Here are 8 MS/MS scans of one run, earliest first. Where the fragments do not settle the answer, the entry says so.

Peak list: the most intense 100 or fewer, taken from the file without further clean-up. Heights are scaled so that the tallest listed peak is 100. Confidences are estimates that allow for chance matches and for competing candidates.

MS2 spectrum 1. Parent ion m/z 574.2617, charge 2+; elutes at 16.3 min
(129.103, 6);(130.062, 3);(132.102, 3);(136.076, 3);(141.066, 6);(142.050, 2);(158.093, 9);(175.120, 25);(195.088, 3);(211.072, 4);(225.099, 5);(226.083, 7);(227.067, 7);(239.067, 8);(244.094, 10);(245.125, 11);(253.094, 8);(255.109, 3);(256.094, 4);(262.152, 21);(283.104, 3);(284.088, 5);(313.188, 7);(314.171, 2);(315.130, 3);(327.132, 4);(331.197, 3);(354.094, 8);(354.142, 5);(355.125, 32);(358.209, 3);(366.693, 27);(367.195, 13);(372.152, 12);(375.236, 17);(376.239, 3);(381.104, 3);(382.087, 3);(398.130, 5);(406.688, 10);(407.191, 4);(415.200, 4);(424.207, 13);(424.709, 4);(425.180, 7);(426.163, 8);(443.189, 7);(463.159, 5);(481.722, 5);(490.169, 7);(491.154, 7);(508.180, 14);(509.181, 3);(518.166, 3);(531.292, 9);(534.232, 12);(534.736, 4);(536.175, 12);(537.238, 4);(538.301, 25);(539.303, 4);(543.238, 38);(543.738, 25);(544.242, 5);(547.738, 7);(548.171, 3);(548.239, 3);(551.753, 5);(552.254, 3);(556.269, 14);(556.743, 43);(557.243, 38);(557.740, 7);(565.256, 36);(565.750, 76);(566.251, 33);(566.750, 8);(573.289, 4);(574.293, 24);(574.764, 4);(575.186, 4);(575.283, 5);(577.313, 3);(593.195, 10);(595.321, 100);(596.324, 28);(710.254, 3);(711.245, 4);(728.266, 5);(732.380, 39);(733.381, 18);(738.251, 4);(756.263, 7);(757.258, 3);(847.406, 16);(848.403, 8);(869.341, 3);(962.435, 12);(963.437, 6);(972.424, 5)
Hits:
1) [Carbamidomethyl]-QDDHGYISR, probability 0.50
Assigned peaks:
136.076	immonium Y
158.093	a1+
175.120	y1+
195.088	internal HG
225.099	internal DH-CO
245.125	y2-NH3+
253.094	internal DH
262.152	y2+
283.104	b2-H2O+
284.088	b2-NH3+
358.209	y3-NH3+
366.693	y6++
367.195	y6++ iso1
375.236	y3+
376.239	y3+ iso1
398.130	b3-H2O+
415.200	y7-H2O++
424.207	y7++
424.709	y7++ iso1
481.722	y8++
536.175	b4-NH3+
538.301	y4+
539.303	y4+ iso1
565.256	p-H2O++
565.750	p-NH3++
566.251	p-NH3++ iso1
566.750	p-NH3++ iso2
577.313	y5-H2O+
593.195	b5-NH3+
595.321	y5+
596.324	y5+ iso1
732.380	y6+
733.381	y6+ iso1
756.263	b6-NH3+
847.406	y7+
848.403	y7+ iso1
869.341	b7-NH3+
962.435	y8+
963.437	y8+ iso1

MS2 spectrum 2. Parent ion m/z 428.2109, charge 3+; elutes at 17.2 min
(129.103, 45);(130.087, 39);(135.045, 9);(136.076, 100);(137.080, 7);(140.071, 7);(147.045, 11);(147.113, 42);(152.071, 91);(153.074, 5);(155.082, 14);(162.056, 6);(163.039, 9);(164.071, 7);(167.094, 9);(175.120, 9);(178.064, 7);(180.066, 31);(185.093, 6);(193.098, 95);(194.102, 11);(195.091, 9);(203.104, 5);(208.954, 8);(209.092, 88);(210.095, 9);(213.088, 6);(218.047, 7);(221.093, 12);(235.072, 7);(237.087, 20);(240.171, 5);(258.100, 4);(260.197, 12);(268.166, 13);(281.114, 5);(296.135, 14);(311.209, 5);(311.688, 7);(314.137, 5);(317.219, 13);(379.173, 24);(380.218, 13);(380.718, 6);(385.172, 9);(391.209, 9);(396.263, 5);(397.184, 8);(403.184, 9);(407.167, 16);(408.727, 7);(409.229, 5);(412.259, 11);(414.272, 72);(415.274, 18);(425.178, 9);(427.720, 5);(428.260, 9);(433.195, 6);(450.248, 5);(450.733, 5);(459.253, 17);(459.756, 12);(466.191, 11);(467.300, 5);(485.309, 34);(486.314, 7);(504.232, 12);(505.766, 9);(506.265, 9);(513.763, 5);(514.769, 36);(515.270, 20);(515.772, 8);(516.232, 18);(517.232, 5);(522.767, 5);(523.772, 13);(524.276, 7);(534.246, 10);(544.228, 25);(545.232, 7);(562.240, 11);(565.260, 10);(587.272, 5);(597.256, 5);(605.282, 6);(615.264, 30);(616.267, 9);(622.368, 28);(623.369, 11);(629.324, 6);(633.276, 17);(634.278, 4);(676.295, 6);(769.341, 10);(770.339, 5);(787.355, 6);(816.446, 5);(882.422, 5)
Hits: no confident match

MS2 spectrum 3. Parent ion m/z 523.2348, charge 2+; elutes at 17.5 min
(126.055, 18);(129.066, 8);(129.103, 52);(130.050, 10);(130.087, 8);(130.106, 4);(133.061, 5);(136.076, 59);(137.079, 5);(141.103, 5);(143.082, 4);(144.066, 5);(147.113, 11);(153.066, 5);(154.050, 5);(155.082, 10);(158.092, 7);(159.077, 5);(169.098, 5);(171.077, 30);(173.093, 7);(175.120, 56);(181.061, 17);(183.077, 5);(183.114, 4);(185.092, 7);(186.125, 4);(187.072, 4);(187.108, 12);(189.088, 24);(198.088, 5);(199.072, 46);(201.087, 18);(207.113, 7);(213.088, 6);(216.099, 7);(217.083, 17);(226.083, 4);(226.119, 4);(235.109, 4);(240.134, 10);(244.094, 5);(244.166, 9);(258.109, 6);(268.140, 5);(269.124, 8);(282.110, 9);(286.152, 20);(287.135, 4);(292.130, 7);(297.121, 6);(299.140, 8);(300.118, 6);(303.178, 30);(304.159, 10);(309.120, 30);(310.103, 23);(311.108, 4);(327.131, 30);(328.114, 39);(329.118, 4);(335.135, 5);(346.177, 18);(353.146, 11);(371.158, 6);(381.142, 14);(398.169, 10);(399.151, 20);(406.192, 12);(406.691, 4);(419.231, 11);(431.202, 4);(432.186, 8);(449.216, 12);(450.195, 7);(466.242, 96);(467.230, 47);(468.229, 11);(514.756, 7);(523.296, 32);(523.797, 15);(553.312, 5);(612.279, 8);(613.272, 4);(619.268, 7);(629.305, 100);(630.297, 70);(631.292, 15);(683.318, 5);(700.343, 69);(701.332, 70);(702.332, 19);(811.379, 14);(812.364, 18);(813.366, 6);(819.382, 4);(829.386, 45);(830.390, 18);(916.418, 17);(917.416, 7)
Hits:
1) ESQ[Deamidated]AYYQR, probability 0.90
2) ESQAYYQ[Deamidated]R, probability 0.05
The fragments leave the site open.
Precursor error: +3.6 ppm; Species: Homo sapiens
Assigned peaks (top candidate):
136.076	immonium Y
137.079	immonium Y iso1
158.092	y1-NH3+
173.093	internal Q[Deamidated]A-CO
175.120	y1+
189.088	a2+
199.072	b2-H2O+
201.087	internal Q[Deamidated]A
207.113	internal AY-CO
217.083	b2+
235.109	internal AY
286.152	y2-NH3+
292.130	internal YQ
303.178	y2+
328.114	b3-H2O+
329.118	b3-H2O+ iso1
399.151	b4-H2O+
449.216	y3-NH3+
450.195	y7-NH3++
466.242	y3+
612.279	y4-NH3+
629.305	y4+
683.318	y5-NH3+
700.343	y5+
812.364	y6-NH3+
813.366	y6-NH3+ iso1
829.386	y6+
830.390	y6+ iso1
916.418	y7+
917.416	y7+ iso1

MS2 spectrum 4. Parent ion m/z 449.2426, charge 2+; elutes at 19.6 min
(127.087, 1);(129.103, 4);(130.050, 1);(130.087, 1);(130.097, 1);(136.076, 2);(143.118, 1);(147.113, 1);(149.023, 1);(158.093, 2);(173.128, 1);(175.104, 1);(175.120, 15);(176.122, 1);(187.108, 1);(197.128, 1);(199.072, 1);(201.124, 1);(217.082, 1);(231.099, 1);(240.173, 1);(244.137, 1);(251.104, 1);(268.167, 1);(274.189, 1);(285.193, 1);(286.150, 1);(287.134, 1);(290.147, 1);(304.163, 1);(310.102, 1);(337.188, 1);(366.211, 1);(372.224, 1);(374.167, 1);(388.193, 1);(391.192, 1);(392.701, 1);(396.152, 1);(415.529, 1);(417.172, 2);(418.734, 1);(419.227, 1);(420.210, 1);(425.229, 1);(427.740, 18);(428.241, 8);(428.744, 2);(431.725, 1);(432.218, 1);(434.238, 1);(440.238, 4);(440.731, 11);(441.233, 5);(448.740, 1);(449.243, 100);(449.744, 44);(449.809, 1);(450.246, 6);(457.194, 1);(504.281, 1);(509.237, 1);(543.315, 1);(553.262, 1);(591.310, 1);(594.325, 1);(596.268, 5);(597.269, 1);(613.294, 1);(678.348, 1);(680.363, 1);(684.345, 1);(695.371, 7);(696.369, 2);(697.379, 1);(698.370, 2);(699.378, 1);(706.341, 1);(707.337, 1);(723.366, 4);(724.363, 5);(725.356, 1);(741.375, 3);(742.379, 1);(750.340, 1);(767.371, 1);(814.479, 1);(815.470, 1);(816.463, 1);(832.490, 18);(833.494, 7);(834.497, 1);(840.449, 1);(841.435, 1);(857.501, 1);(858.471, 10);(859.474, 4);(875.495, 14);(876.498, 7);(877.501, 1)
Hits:
1) GVKTDLSR with a sodium ion in place of a proton (+21.982 Da) (unlocalised), probability 0.90
Species: Homo sapiens
Assigned peaks:
129.103	a2+
158.093	y1-NH3+
175.120	y1+
176.122	y1+ iso1
268.167	b3-NH3+
285.193	b3+
440.238	p-H2O++
440.731	p-NH3++
441.233	p-NH3++ iso1
449.243	p++
449.744	p++ iso1
450.246	p++ iso2
596.268	y5-NH3+
597.269	y5-NH3+ iso1
613.294	y5+
695.371	a7+
696.369	a7+ iso1
706.341	b7-NH3+
723.366	b7+
724.363	y6-NH3+

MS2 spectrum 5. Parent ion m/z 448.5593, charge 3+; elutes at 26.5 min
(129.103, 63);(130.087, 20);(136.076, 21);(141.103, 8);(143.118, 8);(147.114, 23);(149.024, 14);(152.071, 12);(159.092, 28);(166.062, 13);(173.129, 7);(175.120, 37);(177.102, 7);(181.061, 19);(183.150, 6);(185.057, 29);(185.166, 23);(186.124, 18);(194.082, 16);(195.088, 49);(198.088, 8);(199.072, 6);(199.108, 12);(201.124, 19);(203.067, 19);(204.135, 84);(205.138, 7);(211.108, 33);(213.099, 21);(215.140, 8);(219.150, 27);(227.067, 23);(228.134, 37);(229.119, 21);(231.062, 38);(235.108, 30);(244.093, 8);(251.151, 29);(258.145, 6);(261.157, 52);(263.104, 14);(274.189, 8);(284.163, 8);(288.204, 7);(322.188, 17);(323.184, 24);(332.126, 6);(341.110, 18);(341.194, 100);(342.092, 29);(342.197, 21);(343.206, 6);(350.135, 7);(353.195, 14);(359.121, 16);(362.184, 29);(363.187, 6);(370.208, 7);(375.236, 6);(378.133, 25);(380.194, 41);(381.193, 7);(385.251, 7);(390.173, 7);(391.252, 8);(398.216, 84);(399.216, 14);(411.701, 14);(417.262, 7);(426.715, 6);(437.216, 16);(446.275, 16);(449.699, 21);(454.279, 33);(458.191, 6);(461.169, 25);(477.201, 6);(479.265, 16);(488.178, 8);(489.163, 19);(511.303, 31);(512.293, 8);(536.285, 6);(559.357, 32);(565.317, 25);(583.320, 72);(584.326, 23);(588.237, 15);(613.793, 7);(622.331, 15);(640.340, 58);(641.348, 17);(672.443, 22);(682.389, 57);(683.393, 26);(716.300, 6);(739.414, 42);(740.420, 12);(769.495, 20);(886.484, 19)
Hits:
1) VQDDFVE[Carbamidomethyl]IHGK, probability 0.55
2) VQDDFVEIH[Carbamidomethyl]GK, probability 0.20
The fragments leave the site open.
Assigned peaks (top candidate):
129.103	y1-H2O+
130.087	y1-NH3+
147.114	y1+
186.124	y2-H2O+
204.135	y2+
205.138	y2+ iso1
211.108	b2-NH3+
228.134	b2+
323.184	y3-H2O+
341.194	y3+
342.197	y3+ iso1
359.121	internal QDD
370.208	y6++
378.133	internal DDF
437.216	internal E[Carbamidomethyl]IH
454.279	y4+
458.191	b4+
477.201	internal DDFV
536.285	internal VE[Carbamidomethyl]IH
588.237	b5-NH3+
613.793	y10-H2O++
622.331	y5-H2O+
640.340	y5+
641.348	y5+ iso1
739.414	y6+
740.420	y6+ iso1
886.484	y7+

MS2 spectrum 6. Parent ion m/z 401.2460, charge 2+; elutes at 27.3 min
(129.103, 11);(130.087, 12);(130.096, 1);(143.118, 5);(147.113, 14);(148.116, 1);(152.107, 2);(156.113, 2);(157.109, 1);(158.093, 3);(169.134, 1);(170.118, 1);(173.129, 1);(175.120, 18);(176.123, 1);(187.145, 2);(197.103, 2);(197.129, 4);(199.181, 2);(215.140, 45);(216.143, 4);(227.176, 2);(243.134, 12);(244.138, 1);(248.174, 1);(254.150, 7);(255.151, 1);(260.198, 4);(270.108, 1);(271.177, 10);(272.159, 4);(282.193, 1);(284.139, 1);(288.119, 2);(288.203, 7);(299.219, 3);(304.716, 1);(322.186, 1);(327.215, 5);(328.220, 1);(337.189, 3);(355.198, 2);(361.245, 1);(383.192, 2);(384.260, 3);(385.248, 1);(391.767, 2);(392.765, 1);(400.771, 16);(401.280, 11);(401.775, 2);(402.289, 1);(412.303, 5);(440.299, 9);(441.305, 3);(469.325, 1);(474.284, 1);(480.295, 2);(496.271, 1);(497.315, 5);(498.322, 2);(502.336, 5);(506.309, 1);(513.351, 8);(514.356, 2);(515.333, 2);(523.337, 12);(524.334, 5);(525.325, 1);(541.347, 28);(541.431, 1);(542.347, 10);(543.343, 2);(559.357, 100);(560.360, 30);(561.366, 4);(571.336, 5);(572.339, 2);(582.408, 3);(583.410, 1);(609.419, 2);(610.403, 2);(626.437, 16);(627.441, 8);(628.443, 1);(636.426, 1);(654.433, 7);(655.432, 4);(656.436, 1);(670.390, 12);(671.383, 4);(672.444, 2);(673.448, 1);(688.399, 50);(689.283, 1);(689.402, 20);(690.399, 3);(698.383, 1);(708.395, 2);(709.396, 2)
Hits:
1) LEGTLLR, probability 0.99
Precursor error: +2.3 ppm; Species: Homo sapiens
Assigned peaks:
157.109	y1-H2O+
158.093	y1-NH3+
175.120	y1+
176.123	y1+ iso1
199.181	internal LL-CO
215.140	a2+
216.143	a2+ iso1
227.176	internal LL
243.134	b2+
244.138	b2+ iso1
270.108	internal EGT-H2O
271.177	y2-NH3+
272.159	a3+
288.119	internal EGT
288.203	y2+
383.192	b4-H2O+
384.260	y3-NH3+
385.248	internal GTLL
502.336	y4+
541.347	y5-H2O+
542.347	y5-H2O+ iso1
559.357	y5+
560.360	y5+ iso1
561.366	y5+ iso2
670.390	y6-H2O+
688.399	y6+
689.402	y6+ iso1

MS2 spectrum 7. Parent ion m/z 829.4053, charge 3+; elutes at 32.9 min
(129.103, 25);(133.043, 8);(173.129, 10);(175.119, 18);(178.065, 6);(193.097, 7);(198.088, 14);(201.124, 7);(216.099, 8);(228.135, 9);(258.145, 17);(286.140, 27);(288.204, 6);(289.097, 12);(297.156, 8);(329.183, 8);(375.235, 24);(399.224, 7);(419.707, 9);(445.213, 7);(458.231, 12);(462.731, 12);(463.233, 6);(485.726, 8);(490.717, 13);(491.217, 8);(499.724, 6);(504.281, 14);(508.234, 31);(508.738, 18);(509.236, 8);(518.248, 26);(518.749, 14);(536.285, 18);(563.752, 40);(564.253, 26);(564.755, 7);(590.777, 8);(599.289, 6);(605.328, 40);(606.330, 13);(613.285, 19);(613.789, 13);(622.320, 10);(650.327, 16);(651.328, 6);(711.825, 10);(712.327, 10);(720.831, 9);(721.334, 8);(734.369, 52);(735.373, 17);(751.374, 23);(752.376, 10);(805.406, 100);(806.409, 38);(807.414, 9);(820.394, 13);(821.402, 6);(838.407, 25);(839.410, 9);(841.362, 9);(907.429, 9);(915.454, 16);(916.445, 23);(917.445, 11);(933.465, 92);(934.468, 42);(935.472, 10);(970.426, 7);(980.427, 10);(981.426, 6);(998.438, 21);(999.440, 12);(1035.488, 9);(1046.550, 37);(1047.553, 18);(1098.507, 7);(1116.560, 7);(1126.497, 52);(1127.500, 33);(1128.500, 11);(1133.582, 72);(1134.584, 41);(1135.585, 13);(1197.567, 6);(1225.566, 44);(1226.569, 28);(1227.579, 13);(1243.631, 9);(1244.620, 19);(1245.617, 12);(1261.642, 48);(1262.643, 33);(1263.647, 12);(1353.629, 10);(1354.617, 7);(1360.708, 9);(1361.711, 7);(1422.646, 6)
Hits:
1) [Carbamidomethyl]-VELHNTSC[Carbamidomethyl]QVQSLQAETESLR, probability 0.45
2) VE[Carbamidomethyl]LHNTSC[Carbamidomethyl]QVQSLQAETESLR, probability 0.25
The fragments leave the site open.
Assigned peaks (top candidate):
129.103	a1+
133.043	immonium C(cam)
173.129	internal SL-CO
175.119	y1+
198.088	internal NT-H2O
201.124	internal SL
216.099	internal NT
228.135	internal QV
258.145	a2+
286.140	b2+
288.204	y2+
289.097	internal C[Carbamidomethyl]Q
329.183	internal QSL
375.235	y3+
399.224	b3+
419.707	b7++
458.231	y8-H2O++
490.717	b8-H2O++
491.217	b8-H2O++ iso1
499.724	b8++
504.281	y4+
536.285	b4+
563.752	b9++
564.253	b9++ iso1
564.755	b9++ iso2
605.328	y5+
606.330	y5+ iso1
613.285	b10++
613.789	b10++ iso1
622.320	y11-H2O++
650.327	b5+
651.328	b5+ iso1
711.825	b12-H2O++
712.327	b12-H2O++ iso1
720.831	b12++
721.334	b12++ iso1
734.369	y6+
735.373	y6+ iso1
751.374	b6+
752.376	b6+ iso1
805.406	y7+
806.409	y7+ iso1
807.414	y7+ iso2
820.394	b7-H2O+
821.402	b7-H2O+ iso1
838.407	b7+
839.410	b7+ iso1
915.454	y8-H2O+
916.445	y8-NH3+
917.445	y8-NH3+ iso1
933.465	y8+
934.468	y8+ iso1
935.472	y8+ iso2
980.427	b8-H2O+
981.426	b8-H2O+ iso1
998.438	b8+
999.440	b8+ iso1
1035.488	y18-H2O++
1046.550	y9+
1047.553	y9+ iso1
1098.507	a9+
1116.560	y10-NH3+
1126.497	b9+
1127.500	b9+ iso1
1128.500	b9+ iso2
1133.582	y10+
1134.584	y10+ iso1
1135.585	y10+ iso2
1197.567	a10+
1225.566	b10+
1226.569	b10+ iso1
1227.579	b10+ iso2
1243.631	y11-H2O+
1244.620	y11-NH3+
1245.617	y11-NH3+ iso1
1261.642	y11+
1262.643	y11+ iso1
1263.647	y11+ iso2
1353.629	b11+
1360.708	y12+
1361.711	y12+ iso1
1422.646	b12-H2O+

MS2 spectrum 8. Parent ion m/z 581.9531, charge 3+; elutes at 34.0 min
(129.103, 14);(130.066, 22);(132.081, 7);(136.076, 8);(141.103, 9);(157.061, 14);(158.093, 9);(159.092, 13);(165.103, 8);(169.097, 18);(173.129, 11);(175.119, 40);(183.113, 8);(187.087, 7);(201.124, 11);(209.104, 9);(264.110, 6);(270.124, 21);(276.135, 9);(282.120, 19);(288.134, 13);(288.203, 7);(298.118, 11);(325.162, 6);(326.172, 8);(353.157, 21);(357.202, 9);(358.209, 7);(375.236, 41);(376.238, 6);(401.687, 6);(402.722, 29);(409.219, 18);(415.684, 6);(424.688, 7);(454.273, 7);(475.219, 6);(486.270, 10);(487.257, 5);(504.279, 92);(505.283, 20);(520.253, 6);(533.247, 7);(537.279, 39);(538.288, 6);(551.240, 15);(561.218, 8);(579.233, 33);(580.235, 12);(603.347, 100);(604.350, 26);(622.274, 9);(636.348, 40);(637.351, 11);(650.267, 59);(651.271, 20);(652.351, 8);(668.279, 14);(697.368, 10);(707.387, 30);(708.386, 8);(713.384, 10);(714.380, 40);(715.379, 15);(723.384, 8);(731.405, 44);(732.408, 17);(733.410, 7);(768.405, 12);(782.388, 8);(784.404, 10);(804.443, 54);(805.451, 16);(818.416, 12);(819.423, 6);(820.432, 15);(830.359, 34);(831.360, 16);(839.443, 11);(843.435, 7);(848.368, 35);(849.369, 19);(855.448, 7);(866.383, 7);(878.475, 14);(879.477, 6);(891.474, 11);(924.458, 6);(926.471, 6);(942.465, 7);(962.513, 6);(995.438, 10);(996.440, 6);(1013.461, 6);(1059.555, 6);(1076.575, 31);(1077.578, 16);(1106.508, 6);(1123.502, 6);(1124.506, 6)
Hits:
1) EWGSHAPTFQVQ[Deamidated]SIR, probability 0.99
Precursor error: -0.1 ppm; Species: Homo sapiens
Assigned peaks:
141.103	internal AP-CO
158.093	y1-NH3+
159.092	immonium W
169.097	internal AP
173.129	internal SI-CO
175.119	y1+
183.113	internal SI-H2O
201.124	internal SI
209.104	internal HA
264.110	internal GSH-H2O
276.135	internal FQ
282.120	internal GSH
288.134	a2+
288.203	y2+
298.118	b2-H2O+
353.157	internal GSHA
357.202	y6-H2O++
375.236	y3+
376.238	y3+ iso1
424.688	b8-H2O++
486.270	y4-H2O+
487.257	y4-NH3+
504.279	y4+
505.283	y4+ iso1
579.233	b5-H2O+
580.235	b5-H2O+ iso1
603.347	y5+
604.350	y5+ iso1
650.267	b6-H2O+
651.271	b6-H2O+ iso1
668.279	b6+
714.380	y6-NH3+
715.379	y6-NH3+ iso1
731.405	y6+
732.408	y6+ iso1
733.410	y6+ iso2
848.368	b8-H2O+
849.369	b8-H2O+ iso1
866.383	b8+
878.475	y7+
879.477	y7+ iso1
995.438	b9-H2O+
996.440	b9-H2O+ iso1
1059.555	y9-NH3+
1076.575	y9+
1077.578	y9+ iso1
1123.502	b10-H2O+
1124.506	b10-H2O+ iso1

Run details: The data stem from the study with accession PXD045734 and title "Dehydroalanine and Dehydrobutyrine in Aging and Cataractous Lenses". Origin (species): Homo sapiens. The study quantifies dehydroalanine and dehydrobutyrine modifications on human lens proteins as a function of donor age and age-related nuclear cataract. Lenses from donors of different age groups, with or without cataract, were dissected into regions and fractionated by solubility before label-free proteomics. Sample details: material: lens fiber cells; extract: urea-insoluble fraction. Proteins were subjected to digestion with trypsin. Fragmentation by HCD; spectra measured on Q Exactive.